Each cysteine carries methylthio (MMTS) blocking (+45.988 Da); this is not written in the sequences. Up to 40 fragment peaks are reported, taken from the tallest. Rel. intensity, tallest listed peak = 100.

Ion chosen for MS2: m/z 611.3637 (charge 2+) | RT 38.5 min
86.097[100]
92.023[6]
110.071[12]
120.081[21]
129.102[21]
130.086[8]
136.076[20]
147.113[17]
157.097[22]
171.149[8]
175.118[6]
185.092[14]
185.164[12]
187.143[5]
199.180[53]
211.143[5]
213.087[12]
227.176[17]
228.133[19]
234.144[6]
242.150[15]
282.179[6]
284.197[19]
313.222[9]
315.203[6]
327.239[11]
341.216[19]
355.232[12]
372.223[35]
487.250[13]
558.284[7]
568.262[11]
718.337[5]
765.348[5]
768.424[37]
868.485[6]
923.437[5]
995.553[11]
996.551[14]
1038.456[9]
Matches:
- LIGAVPLAN(+0.98)GPAK (0.99)
Modifications: deamidation on N9 | Mass error: -0.0 ppm | Share of listed intensity explained: 70% | Bonds covered: 9 of 12 | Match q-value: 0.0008 | Taxon: Diaphorina citri | Residues the ladder does not order: P6-L7, P11-A12
Assigned peaks:
86.097 → immonium L/I
199.180 → a2
768.424 → y8
372.223 → y4
129.102 → y1-18
228.133 → internal GAV
284.197 → b3
341.216 → internal IGAV
147.113 → y1
227.176 → b2
242.150 → internal IGA
996.551 → y11 isotope
487.250 → y5
355.232 → b4
995.553 → y11
327.239 → a4
130.086 → y1-17
558.284 → y6
282.179 → internal PLA
315.203 → y3
211.143 → internal PL

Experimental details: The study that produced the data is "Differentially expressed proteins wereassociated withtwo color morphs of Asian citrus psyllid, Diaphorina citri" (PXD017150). The sample was taken from Diaphorina citri. The peptides result from digestion with trypsin. Source instrument: Q Exactive.